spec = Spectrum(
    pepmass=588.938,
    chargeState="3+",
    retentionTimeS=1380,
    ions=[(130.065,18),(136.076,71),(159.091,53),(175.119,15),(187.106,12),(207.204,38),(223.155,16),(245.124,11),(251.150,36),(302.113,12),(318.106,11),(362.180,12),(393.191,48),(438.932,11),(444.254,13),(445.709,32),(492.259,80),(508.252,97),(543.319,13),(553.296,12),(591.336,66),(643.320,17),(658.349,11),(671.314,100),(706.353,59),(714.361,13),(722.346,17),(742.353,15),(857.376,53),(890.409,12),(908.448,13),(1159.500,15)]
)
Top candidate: HLEGAYADW(+15.99)DVVMSR
Estimated confidence: 0.99
Chemical formula: C77H113N21O25S; Theoretical neutral mass: 1763.7937 Da; Bond coverage: 9 of 14; Protein match: Gamma-butyrobetaine dioxygenase (BBOX1, O75936); Location: 361-375; Taxon: Homo sapiens; Observed mass: 1763.792 Da; Order taken from the database: H1-L2, E3-A5, D10-V11, M13-S14
Assignments: imm. Y at 136.076; imm. W at 159.091; y1 at 175.119; a2 at 223.155; y2-NH3 at 245.124; b2 at 251.150; int DW(+15.99) at 318.106; b3-H2O at 362.180; y3 at 393.191; y7-H2O^2 at 445.709; y4 at 492.259; b5 at 508.252; a6 at 643.320; b6 at 671.314; y6 at 706.353; a7 at 714.361; b7 at 742.353; b8 at 857.376; y7-H2O at 890.409

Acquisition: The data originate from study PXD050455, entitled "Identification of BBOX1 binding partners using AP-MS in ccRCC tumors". Sample: Homo sapiens. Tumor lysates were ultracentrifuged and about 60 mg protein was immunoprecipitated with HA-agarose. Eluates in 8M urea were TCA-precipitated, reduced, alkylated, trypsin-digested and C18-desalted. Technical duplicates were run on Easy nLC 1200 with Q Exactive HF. Cleaved with trypsin. The measurements used Q Exactive HF as the mass spectrometer and HCD for fragmentation.